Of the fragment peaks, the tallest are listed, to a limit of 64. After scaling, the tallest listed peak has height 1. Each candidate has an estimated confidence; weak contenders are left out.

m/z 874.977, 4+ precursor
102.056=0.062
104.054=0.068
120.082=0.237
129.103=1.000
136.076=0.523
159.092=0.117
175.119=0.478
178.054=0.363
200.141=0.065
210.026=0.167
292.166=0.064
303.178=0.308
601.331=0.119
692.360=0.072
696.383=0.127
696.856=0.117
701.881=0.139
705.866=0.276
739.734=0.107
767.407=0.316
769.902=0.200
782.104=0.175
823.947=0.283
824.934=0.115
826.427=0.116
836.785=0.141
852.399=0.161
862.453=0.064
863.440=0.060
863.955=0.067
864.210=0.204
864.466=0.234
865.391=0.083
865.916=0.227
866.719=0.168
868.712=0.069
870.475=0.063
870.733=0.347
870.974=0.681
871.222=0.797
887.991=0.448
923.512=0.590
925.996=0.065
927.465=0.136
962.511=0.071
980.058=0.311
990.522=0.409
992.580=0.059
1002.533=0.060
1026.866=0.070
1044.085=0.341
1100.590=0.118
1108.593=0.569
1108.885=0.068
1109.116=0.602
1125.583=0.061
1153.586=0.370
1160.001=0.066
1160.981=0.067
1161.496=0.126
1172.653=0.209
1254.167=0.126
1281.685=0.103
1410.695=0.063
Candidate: GMFRTVGQLYKEQLAKLMATLRNTNPNFVR
Reliability: 90%
Mods: none | Source protein: Myosin-9 (MYH9, P35579) | Location: 641-670 | Protein's organism: Homo sapiens | Observed mass: 3495.879 Da
Identified fragments:
175.119	y_1
701.881	y_12(2+)
767.407	y_13(2+)
823.947	y_14(2+)
887.991	y_15(2+)
923.512	y_16(2+)
980.058	y_17(2+)
1044.085	y_18(2+)
696.383	y_18(3+)
1108.593	y_19(2+)
1172.653	y_20(2+)
782.104	y_20(3+)
1254.167	y_21(2+)
692.360	b_6
990.522	b_9
1153.586	b_10
1281.685	b_11
705.866	b_12(2+)
769.902	b_13(2+)
826.427	b_14(2+)
925.996	b_16(2+)
696.856	b_12-H2O(2+)
1125.583	b_20-NH3(2+)
870.475	precursor-H2O(4+)
870.733	precursor-NH3(4+)
200.141	internal AK
292.166	internal YK
102.056	Imm-E
104.054	Imm-M
120.082	Imm-F
136.076	Imm-Y

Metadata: Origin (species): Homo sapiens. Conditions of this sample: strain: HUVEC; material: endothelial cell lysate immunoprecipitate; treatment: VEGF; time: 30 min; extract: control IP (mouse IgG); method: nanoLC-MS/MS Q Exactive, label-free DDA. Digested with trypsin. The method of fragmentation was HCD.